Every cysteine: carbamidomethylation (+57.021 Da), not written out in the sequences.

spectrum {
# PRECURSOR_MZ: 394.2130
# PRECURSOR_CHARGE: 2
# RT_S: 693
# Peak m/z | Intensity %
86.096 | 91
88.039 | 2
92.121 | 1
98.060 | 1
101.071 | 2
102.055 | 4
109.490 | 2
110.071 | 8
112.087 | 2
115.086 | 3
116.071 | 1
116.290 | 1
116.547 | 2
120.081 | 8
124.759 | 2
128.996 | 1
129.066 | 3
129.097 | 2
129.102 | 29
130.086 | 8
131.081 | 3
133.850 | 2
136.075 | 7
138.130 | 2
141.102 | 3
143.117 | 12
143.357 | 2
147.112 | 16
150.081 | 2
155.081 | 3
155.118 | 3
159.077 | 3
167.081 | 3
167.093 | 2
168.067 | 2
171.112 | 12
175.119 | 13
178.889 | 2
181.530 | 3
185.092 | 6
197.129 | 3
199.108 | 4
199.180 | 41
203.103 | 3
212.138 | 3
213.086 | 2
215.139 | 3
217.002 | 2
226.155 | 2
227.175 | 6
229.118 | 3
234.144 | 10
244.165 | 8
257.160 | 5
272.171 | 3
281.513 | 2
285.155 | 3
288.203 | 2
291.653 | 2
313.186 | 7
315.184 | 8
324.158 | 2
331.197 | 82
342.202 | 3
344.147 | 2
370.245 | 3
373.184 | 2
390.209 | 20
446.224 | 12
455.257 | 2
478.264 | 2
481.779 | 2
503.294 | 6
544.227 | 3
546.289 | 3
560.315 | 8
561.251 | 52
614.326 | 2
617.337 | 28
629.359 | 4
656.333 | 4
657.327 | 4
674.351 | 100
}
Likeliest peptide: LLDDPSK
Conf.: almost certain
Molecular formula: C34H58N8O13
Monoisotopic mass: 786.4123 Da
Intensity explained: 51%
Cleavages seen: 5 of 6
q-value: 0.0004
Neutral mass: 786.411 Da
Fragment matches:
- 147.112: y1 +K
- 234.144: y2 +S
- 331.197: y3 +P
- 446.224: y4 +D
- 561.251: y5 +D
- 227.175: b2 +LL
- 342.202: b3 +D
- 129.102: y1-H2O
- 130.086: y1-NH3
- 313.186: y3-H2O
- 544.227: y5-NH3
- 199.180: a2
- 167.081: internal-PS-H2O
- 185.092: internal-PS
- 213.086: internal-DP
- 229.118: internal-LD
- 344.147: internal-LDD
- 86.096: imm. L/I
- 88.039: imm. D

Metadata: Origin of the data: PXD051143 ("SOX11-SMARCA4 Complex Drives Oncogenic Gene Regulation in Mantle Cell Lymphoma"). Source organism: Homo sapiens. The peptides result from digestion with trypsin. Fragmentation: HCD; instrument: Orbitrap Fusion Lumos.